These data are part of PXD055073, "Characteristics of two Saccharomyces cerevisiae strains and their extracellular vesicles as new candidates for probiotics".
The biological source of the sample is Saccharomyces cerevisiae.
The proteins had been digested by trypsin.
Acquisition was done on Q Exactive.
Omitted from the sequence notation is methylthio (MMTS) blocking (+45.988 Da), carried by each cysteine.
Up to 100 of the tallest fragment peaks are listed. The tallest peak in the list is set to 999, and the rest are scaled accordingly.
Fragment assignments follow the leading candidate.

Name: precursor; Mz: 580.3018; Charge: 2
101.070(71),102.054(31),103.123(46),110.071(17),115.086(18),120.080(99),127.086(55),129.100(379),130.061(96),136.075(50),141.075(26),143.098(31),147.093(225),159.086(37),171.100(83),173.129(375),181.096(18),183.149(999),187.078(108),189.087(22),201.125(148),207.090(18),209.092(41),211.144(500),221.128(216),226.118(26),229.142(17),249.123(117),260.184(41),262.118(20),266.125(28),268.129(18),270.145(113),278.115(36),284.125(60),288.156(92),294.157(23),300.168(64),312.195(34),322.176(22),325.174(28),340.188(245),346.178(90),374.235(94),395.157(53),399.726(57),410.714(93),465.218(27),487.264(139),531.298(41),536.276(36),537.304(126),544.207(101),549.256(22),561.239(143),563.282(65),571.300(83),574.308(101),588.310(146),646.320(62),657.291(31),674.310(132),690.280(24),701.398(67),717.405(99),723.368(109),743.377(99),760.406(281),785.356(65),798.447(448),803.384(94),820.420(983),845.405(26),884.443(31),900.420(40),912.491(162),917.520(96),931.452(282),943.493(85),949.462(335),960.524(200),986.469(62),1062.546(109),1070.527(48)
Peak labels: y4 at 537.30, y6 +GE at 723.37, y7 +P at 820.42, y7^2 at 410.71, y8 +E at 949.46, y9 +I at 1062.55, b2 +PI at 211.14, b3 +E at 340.19, y8-H2O at 931.45, b3-H2O at 322.18, a2 at 183.15, a3 at 312.20, prec-H2O^2 at 571.30, YN internal at 278.12, EPG internal at 284.13, PGEYNI internal at 674.31, immonium E at 102.05, immonium Y at 136.08
Top hit: PIEPGEYNIK (near certain)
Modifications: none
Calculated monoisotopic mass: 1158.5921 Da
Matched intensity: 42%
Cleavages seen: 5 of 9
From protein: Phosphatidylglycerol/phosphatidylinositol transfer protein (NPC2, Q12408)
Neutral mass: 1158.589 Da